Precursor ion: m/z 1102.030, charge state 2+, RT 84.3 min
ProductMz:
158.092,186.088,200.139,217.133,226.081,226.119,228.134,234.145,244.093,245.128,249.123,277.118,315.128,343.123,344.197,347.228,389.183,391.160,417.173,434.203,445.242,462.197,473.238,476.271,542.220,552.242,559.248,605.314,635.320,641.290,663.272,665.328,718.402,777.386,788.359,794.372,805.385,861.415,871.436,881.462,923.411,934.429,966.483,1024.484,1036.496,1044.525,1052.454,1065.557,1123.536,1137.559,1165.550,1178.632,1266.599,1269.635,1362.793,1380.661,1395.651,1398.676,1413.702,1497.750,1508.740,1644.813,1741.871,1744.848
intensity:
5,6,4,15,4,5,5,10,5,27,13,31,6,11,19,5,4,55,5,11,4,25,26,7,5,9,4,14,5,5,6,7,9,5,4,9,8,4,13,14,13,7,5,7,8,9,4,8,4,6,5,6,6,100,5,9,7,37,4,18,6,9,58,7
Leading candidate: FENAPFVEPQYYIEEISK (confident)
Modified residues: none
Molecular formula: C104H147N21O32
Calculated mass: 2202.0521 Da
Cleavages seen: 14 of 17
Neutral mass: 2202.045 Da
Assigned peaks: 158.09 int. NA-CO | 186.09 int. NA | 217.13 int. PF-CO | 226.08 int. EN-H2O | 226.12 int. PQ | 234.15 y2 | 244.09 int. EN | 245.13 int. PF | 249.12 a2 | 277.12 b2 | 315.13 int. ENA | 344.20 int. PFV | 347.23 y3 | 389.18 int. PQY | 391.16 b3 | 434.20 a4 | 462.20 b4 | 473.24 int. PFVE | 476.27 y4 | 542.22 b5-NH3 | 552.24 int. PQYY | 559.25 b5 | 605.31 y5 | 635.32 y10(2+) | 665.33 int. PQYYI | 718.40 y6 | 777.39 a7 | 788.36 b7-NH3 | 794.37 int. PQYYIE | 805.39 b7 | 871.44 y14(2+) | 881.46 y7 | 934.43 b8 | 1044.53 y8 | 1269.64 y10 | 1380.66 y11-H2O | 1398.68 y11 | 1497.75 y12 | 1644.81 y13 | 1741.87 y14

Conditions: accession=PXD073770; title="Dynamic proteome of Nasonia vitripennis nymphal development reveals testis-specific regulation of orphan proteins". Sample: Nasonia vitripennis. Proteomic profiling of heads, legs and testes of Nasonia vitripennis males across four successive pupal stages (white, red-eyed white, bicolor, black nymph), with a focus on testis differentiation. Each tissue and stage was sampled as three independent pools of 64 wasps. The protein sample was treated with trypsin for digestion. Recorded on Q Exactive HF.